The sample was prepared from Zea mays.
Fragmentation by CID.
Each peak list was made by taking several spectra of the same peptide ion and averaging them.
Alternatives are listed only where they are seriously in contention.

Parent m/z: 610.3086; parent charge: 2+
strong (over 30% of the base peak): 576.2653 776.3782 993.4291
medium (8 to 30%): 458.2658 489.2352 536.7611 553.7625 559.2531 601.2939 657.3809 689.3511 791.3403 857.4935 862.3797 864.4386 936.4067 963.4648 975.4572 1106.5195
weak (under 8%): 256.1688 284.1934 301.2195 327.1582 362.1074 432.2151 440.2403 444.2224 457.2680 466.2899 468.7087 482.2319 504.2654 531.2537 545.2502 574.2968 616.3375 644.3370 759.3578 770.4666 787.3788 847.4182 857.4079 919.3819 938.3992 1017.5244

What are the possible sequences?
LLGC(cam)SISGQER
Certainty: 0.99
Runners-up: nothing close

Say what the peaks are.
* 432.2151 = y3
* 489.2352 = y4
* 576.2653 = y5
* 689.3511 = y6
* 776.3782 = y7
* 936.4067 = y8
* 468.7087 = y8++
* 993.4291 = y9
* 1106.5195 = y10
* 553.7625 = y10++
* 284.1934 = b3
* 444.2224 = b4
* 531.2537 = b5
* 644.3370 = b6
* 759.3578 = y7-NH3
* 919.3819 = y8-NH3
* 545.2502 = y10-NH3++
* 616.3375 = a6
* 601.2939 = p-H2O++

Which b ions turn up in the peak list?
b3, b4, b5 and b6.

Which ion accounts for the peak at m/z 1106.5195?
You are looking at y10 at m/z 1106.5195, which corresponds to the last 10 residues (LGCSISGQER), charge 1+.

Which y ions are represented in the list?
y3, y4, y5, y6, y7, y8, y9 and y10.